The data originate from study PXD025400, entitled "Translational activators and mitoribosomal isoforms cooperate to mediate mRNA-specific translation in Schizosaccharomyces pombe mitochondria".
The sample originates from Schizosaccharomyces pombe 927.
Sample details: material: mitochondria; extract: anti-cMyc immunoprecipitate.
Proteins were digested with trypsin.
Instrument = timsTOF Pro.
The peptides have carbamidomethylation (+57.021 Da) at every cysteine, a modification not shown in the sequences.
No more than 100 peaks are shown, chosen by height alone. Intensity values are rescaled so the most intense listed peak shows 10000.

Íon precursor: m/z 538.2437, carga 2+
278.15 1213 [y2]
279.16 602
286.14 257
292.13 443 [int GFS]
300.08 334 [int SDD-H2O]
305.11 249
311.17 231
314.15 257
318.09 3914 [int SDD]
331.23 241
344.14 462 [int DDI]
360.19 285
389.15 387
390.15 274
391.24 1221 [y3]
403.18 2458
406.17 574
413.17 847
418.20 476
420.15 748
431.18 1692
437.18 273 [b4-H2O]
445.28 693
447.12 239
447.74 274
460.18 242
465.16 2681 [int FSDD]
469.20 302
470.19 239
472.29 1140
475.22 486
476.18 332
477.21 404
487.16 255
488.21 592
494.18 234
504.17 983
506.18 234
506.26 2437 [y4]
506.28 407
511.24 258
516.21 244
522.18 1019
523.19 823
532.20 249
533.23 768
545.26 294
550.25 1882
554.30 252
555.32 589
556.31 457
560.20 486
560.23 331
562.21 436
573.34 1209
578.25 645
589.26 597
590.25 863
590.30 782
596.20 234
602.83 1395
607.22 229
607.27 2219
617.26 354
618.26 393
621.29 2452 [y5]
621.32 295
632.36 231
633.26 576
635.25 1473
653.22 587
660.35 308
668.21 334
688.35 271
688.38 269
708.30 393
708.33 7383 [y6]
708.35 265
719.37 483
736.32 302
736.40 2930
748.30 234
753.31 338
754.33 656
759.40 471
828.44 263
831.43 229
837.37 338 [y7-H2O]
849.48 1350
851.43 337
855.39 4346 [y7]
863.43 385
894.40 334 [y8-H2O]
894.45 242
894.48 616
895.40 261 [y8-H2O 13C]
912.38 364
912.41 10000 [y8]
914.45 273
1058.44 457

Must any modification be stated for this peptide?
Nope.

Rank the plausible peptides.
1) YGFSDDIMK (confidence 0.99)